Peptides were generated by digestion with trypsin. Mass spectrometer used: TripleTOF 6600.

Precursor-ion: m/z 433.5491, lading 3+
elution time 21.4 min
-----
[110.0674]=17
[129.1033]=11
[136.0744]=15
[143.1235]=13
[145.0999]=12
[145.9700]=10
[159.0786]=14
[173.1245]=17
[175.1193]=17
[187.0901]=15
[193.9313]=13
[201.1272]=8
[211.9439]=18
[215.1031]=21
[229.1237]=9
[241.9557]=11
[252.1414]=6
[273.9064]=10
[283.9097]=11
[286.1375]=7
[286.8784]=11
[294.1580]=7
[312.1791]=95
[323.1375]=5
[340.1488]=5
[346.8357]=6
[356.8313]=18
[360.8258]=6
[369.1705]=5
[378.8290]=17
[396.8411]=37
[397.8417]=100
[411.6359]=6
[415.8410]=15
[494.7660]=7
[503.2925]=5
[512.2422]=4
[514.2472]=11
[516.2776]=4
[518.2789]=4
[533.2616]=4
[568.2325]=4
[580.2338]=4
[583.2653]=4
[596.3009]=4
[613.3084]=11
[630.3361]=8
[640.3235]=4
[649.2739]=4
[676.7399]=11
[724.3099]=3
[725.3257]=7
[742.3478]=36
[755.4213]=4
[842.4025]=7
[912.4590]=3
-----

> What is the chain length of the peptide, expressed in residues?
12 residues.

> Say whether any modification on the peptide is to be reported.
Modifications to report: none.

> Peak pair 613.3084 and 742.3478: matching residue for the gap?
Here the gap is 129.0394, a match for glutamate (E) with its residue mass of 129.0426.

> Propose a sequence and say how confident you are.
{"ATVDAVEVSDHR": 0.99}

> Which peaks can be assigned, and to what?
175.1193	y1
312.1791	y2
613.3084	y5
742.3478	y6
912.4590	y8
514.2472	y9 2+
725.3257	y6-NH3
145.0999	a2